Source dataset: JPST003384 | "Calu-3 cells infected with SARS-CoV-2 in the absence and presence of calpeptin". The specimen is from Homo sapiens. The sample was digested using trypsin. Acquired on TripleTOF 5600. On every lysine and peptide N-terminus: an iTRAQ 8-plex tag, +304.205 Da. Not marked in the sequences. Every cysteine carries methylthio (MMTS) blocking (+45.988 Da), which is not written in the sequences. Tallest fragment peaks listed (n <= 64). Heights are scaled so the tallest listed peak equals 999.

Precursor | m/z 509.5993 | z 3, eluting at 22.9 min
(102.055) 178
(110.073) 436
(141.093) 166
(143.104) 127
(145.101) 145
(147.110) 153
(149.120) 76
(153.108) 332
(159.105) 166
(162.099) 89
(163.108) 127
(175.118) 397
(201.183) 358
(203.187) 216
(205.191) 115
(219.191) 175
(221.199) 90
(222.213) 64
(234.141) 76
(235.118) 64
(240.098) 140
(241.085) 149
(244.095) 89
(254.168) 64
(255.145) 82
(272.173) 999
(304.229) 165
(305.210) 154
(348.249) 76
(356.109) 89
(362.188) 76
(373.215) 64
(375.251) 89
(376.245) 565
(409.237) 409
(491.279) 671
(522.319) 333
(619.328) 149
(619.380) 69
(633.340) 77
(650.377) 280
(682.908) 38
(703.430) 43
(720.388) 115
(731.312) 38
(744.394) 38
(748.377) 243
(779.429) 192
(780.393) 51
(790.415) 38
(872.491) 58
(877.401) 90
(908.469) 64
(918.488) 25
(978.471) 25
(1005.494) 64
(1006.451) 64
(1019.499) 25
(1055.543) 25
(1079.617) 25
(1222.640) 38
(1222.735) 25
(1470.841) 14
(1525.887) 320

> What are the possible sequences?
{"ADQEEQIHPR": "confident"}

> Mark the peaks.
102.055 is immonium E; 110.073 is immonium H; 175.118 is y1; 244.095 is internal-DQ; 255.145 is y2-NH3; 272.173 is y2; 348.249 is a1; 376.245 is b1; 409.237 is y3; 491.279 is b2; 522.319 is y4; 619.328 is b3; 633.340 is y5-NH3; 650.377 is y5; 720.388 is a4; 748.377 is b4; 779.429 is y6; 908.469 is y7; 1005.494 is b6; 1019.499 is y8-NH3

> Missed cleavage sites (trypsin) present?
No missed cleavages.

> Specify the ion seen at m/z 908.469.
The m/z 908.469 peak is y7, meaning the last 7 residues (EEQIHPR), charge 1+.

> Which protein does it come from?
LIM domain and actin-binding protein 1 (LIMA1, Q9UHB6), residues 118 to 127.

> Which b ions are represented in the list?
b1, b2, b3, b4 and b6.